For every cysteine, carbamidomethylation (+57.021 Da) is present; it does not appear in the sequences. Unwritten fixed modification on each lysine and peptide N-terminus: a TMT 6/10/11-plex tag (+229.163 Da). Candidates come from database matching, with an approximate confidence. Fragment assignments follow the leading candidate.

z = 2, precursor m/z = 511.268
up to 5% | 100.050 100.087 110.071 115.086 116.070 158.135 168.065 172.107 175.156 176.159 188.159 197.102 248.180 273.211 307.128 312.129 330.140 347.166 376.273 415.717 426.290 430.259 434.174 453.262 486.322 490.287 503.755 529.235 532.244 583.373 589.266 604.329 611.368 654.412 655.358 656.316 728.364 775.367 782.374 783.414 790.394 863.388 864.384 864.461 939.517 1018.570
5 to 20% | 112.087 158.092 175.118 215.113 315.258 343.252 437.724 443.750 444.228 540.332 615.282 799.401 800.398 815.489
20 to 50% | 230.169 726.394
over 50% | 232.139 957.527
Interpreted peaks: 175.118 (y1), 232.139 (y2), 347.166 (y3), 532.244 (y5), 343.252 (b1), 490.287 (b2), 604.329 (b3), 790.394 (b5), 158.092 (y1-NH3), 215.113 (y2-NH3), 330.140 (y3-NH3), 615.282 (y6-CH4SO), 426.290 (b2-CH4SO), 540.332 (b3-CH4SO), 611.368 (b4-CH4SO), 726.394 (b5-CH4SO), 783.414 (b6-CH4SO), 315.258 (a1), 112.087 (immonium R-NH3), 230.169 (intact tag)
Hits:
* LM[Oxidation]NADGR [99%]
Theoretical neutral mass: 1020.5225 Da
Explained intensity: 49%
Cleavages seen: 6 of 6
Source protein: glutamate carboxypeptidase II (NEMVEDRAFT_v1g89768, A7RQC2)
Protein positions: 56-62
Species: Nematostella vectensis
Observed mass: 1020.521 Da

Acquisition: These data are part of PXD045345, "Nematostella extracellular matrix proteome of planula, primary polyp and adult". The biological source of the sample is Nematostella vectensis. The sample: material: decellularized mesoglea (extracellular matrix). The protease here was trypsin. Acquisition was done on Q Exactive.